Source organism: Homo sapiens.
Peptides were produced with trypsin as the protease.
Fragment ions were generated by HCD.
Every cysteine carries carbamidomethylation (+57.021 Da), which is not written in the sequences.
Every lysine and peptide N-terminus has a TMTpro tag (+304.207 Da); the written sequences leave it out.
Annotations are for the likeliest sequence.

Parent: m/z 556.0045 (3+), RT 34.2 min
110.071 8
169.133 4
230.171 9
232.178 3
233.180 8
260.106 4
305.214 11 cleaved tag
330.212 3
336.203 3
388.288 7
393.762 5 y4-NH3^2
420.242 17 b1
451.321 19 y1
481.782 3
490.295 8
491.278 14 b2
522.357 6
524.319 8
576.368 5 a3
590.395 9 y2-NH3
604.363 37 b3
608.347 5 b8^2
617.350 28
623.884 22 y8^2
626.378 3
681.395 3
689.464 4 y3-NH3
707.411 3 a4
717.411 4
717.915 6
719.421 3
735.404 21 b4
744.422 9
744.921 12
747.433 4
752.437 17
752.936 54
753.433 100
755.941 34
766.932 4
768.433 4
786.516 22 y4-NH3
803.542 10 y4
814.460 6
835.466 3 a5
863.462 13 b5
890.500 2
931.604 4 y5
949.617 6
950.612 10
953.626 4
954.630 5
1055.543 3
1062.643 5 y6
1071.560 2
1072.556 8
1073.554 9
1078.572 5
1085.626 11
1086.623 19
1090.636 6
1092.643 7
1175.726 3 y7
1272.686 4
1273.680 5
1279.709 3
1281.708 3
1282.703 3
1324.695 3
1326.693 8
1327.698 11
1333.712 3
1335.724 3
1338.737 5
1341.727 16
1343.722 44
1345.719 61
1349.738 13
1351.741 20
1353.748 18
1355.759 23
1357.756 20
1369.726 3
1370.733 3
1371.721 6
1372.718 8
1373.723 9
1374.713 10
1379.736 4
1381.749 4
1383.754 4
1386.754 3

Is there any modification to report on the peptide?
No, none to report.

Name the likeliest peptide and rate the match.
DALMQPVRK
Certainty: near certain

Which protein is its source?
Vacuolar protein sorting-associated protein 4B (VPS4B, O75351), residues 347 to 355.

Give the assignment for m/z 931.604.
mz=931.604; ion=y5; description=the last 5 residues (QPVRK), charge 1+